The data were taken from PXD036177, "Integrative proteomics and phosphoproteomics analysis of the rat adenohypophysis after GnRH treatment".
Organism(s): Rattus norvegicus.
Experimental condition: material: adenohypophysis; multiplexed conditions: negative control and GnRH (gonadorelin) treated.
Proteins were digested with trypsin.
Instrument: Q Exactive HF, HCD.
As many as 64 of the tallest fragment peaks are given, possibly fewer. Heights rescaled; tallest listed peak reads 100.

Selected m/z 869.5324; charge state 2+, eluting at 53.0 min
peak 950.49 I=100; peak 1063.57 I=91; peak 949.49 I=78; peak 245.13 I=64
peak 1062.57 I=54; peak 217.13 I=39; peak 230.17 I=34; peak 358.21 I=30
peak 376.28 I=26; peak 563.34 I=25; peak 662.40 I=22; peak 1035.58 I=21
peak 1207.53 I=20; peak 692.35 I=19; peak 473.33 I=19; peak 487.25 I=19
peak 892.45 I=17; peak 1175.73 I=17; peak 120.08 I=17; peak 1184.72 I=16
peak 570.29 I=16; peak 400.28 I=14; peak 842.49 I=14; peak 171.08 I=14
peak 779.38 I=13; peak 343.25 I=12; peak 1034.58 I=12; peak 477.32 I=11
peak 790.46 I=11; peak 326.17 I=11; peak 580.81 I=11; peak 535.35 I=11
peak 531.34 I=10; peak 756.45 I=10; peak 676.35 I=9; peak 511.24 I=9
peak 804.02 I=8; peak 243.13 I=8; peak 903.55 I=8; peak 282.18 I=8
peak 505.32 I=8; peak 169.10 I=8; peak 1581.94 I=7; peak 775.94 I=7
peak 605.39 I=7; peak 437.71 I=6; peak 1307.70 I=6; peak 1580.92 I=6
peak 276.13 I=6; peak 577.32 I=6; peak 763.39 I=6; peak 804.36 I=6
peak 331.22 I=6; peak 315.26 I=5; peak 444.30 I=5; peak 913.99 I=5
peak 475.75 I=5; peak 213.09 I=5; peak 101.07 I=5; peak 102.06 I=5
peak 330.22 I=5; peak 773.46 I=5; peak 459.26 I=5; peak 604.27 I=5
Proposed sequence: (tmt)-IGYPITLFVEK(tmt)
Confidence in the match: 70%
Precursor neutral mass: 1737.050 Da
Ion assignments:
230.17	cleaved tag
376.28	y1
563.34	b3
1175.73	y8
120.08	immonium F
400.28	b2
343.25	b1
535.35	a3
505.32	y2
315.26	a1
102.06	immonium E